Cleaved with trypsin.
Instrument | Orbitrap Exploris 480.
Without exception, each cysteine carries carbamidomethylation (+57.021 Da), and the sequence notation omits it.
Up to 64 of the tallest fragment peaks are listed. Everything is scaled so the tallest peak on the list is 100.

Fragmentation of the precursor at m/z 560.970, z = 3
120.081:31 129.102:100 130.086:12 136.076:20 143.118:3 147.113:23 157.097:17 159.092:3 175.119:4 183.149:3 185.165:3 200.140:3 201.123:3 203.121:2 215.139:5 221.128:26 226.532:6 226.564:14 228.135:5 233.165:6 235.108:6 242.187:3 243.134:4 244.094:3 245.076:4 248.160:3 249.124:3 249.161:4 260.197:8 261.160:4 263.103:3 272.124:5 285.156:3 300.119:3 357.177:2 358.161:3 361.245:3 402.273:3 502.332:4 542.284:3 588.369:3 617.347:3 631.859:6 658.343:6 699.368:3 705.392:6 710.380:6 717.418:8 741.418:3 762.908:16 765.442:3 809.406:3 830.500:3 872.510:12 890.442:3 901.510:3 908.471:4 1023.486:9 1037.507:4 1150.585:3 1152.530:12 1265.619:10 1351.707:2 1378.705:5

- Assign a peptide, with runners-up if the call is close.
  GVDFYNRLVDELLK [0.99]

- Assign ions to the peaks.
  imm F at 120.081 | a2 at 129.102 | y1-NH3 at 130.086 | imm Y at 136.076 | y1 at 147.113 | b2 at 157.097 | int. EL-CO at 215.139 | int. DF-CO at 235.108 | y2-H2O at 242.187 | int. EL at 243.134 | int. DE at 245.076 | y2 at 260.197 | int. DF at 263.103 | b3 at 272.124 | int. DEL at 358.161 | y5 at 617.347 | y10²⁺ at 631.859 | y11²⁺ at 705.392 | y12²⁺ at 762.908

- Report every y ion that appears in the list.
  y1, y2, y5, y10, y11 and y12.

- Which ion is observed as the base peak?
  At m/z 129.102 the ion is a2, which denotes the first 2 residues (GV), charge 1+, minus CO.

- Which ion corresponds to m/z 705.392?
  mz=705.392; ion=y11²⁺; description=the last 11 residues (FYNRLVDELLK), charge 2+